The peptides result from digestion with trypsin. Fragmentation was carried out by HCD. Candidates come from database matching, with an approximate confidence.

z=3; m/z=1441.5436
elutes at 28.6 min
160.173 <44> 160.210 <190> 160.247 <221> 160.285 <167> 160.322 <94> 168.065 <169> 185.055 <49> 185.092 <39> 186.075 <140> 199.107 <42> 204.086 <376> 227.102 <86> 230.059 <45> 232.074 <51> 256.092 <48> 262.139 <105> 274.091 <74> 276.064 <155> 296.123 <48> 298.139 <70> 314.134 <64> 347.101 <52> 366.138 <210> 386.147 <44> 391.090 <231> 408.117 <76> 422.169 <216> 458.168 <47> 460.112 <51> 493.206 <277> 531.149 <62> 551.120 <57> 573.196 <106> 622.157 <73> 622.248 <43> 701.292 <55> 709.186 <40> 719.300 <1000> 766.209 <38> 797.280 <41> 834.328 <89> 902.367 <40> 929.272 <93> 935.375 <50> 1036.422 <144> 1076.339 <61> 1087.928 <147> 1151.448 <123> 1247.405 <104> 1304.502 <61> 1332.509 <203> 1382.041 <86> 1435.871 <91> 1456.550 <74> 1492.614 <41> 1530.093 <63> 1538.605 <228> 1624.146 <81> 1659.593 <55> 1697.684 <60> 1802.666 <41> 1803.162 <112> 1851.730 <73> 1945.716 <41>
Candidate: C[+57.0215]DDC[+57.0215]ASGYFGNPSEVGGSC[+57.0215]QPC[+57.0215]QC[+57.0215]HNNIDTTDPEAC[+57.0215]DK
Certainty: 99%
Other contenders: nothing close
PTMs: carbamidomethylation on C1, carbamidomethylation on C4, carbamidomethylation on C19, carbamidomethylation on C22, carbamidomethylation on C24 and carbamidomethylation on C36; Elemental formula: C169H252N52O70S6; Calculated monoisotopic mass: 4321.6082 Da; Precursor error: +0.2 ppm; Cleavages seen: 22 of 37; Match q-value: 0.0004; Residues the ladder does not order: C1-D2, G10-N11, P12-E14, G16-Q20, P21-H25, N26-I28, D37-K38
Labelled peaks:
ion	m/z
y2	262.139
y3	422.169
y4	493.206
y5	622.248
y6	719.300
y7	834.328
y8	935.375
y9	1036.422
y10	1151.448
y13	1492.614
y18^2	1087.928
y23^2	1332.509
y24^2	1382.041
y27^2	1538.605
y29^2	1624.146
y30^2	1697.684
b2	276.064
b3	391.090
b4	551.120
b5	622.157
b6	709.186
b7	766.209
b8	929.272
b9	1076.339
b11	1247.405
b15	1659.593
b32^2	1802.666
y6-H2O	701.292
y27-NH3^2	1530.093
prec-NH3^3	1435.871
internal PS	185.092
internal PE-CO	199.107
internal PE	227.102
internal C[+57.0215]A	232.074
internal PSE-H2O	296.123
internal PEA	298.139
internal PSE	314.134
internal DC[+57.0215]A	347.101
internal C[+57.0215]QP	386.147
internal PEAC[+57.0215]	458.168
internal PEAC[+57.0215]D	573.196
internal PC[+57.0215]QC[+57.0215]HN	797.280
b32^2+i	1803.162